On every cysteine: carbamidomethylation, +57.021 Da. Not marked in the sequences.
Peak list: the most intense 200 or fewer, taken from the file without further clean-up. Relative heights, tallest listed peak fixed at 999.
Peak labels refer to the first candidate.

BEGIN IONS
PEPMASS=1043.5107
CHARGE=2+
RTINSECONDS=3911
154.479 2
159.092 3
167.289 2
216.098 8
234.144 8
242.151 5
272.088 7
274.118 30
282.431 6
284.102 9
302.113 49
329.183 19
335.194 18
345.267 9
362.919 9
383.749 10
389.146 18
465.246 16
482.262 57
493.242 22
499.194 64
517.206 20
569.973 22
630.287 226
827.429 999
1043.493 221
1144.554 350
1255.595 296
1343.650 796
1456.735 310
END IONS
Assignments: y7 (827.429), y12 (1343.650), b10 (1144.554), y13 (1456.735), y11-17 (1255.595), b5 (630.287), b4-18 (499.194), y4 (482.262), b2 (302.113), a2 (274.118), internal PTFF (493.242), b4 (517.206), internal SQL (329.183), y3 (335.194), b3 (389.146), b2-18 (284.102), y2 (234.144), internal SQ (216.098), internal QL (242.151), imm. W (159.092)
Best candidate: DWSQLLAQTTDPTFFTSK (confidence 99%)
Cleavages seen: 10 of 17; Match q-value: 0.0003; Residues whose order the peaks leave open: D1-W2, A7-T10, P12-F14, S17-K18

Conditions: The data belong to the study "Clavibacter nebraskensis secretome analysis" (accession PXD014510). Species: Clavibacter nebraskensis NCPPB 2581. Sample conditions: material: bacterial secretome; strain: DOAB232 (weakly aggressive); medium: tomato xylem sap (non-host). Proteolytic enzyme: trypsin. The spectra were recorded on Q Exactive.